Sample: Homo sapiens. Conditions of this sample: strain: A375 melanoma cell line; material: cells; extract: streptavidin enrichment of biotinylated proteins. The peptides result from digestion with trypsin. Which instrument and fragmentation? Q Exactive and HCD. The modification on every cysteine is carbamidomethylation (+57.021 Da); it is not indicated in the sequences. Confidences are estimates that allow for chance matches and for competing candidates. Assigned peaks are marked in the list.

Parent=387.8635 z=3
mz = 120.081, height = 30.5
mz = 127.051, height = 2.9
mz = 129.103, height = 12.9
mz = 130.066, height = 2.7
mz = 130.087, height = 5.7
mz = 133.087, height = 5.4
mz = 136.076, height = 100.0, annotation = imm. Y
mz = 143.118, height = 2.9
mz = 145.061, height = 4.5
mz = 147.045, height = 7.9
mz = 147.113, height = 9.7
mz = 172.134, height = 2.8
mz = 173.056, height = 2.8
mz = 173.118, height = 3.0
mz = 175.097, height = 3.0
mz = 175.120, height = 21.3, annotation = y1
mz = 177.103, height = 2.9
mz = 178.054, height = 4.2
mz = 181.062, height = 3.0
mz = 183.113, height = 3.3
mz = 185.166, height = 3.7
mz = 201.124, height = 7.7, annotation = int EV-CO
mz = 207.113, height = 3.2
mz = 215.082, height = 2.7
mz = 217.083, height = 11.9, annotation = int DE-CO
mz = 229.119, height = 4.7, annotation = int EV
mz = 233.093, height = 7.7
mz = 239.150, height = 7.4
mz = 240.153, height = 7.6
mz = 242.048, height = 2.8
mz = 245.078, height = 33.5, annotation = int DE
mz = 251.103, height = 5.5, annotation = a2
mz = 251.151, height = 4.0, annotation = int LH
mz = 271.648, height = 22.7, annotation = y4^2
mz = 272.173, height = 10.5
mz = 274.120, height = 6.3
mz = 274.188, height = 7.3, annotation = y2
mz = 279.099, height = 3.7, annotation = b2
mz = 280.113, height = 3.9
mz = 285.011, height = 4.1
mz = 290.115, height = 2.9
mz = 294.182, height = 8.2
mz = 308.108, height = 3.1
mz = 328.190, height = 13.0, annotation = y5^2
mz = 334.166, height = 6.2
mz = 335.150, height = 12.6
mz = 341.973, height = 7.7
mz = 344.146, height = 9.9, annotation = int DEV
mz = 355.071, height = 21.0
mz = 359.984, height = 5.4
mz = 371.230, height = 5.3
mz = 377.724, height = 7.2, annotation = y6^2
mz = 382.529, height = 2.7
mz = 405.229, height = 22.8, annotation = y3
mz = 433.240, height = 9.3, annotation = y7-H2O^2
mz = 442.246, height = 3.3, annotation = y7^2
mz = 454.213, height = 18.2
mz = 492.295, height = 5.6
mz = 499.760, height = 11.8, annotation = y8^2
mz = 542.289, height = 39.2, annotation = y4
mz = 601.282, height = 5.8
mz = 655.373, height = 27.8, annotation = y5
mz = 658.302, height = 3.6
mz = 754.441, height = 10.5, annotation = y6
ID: YDEVLHMVR, 0.99
Monoisotopic mass: 1160.5648 Da
Precursor mass error: +3.3 ppm
Backbone bonds with an ion: 8 of 8
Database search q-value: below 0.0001
Protein's organism: Homo sapiens